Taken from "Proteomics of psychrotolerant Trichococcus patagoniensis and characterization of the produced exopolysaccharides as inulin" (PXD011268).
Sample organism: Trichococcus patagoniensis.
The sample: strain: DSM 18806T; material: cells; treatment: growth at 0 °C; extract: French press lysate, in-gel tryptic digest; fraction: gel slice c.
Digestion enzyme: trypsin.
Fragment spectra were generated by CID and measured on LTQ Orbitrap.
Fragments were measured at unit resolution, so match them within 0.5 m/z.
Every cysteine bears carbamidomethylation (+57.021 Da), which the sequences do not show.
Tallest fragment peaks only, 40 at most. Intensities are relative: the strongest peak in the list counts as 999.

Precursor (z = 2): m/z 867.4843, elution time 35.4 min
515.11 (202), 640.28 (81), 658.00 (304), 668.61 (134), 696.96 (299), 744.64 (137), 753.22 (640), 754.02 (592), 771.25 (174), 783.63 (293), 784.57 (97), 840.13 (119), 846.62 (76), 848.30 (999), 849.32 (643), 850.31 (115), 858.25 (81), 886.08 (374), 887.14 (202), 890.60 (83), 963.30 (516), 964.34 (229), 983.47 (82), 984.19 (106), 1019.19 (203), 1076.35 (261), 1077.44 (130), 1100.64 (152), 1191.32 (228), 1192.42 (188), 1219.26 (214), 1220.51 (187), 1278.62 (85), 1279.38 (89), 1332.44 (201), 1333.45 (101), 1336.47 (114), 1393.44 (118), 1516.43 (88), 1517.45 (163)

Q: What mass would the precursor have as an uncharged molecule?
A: With 1.00728 as the proton mass, (m/z − 1.00728) × 2 = 1732.954 Da.

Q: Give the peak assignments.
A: y5 at 515.11 | y8 +PHV at 848.30 | y9 +D at 963.30 | y10 +I at 1076.35 | y13^2 +GSD at 668.61 | y15^2 +IG at 753.22 | b7 at 658.00 | b8 +I at 771.25 | b9 +D at 886.08 | b12 +PHV at 1219.26 | b13 +I at 1332.44 | b15 +AI at 1516.43 | y11 or a12 at 1191.32 | p-H2O^2 at 858.25 | y8 M+1 at 849.32 | b9 M+1 at 887.14 | y9 M+1 at 964.34 | y10 M+1 at 1077.44 | b13 M+1 at 1333.45

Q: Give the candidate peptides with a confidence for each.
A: LDIGGSDIDPHVIAIAK, probability 99%

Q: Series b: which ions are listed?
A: b7, b8, b9, b12, b13 and b15.

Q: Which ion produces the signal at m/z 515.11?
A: It is y5 at m/z 515.11: the last 5 residues (IAIAK), charge 1+.

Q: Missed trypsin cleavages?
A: No.

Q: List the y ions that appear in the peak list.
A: y5, y8, y9, y10, y13 and y15.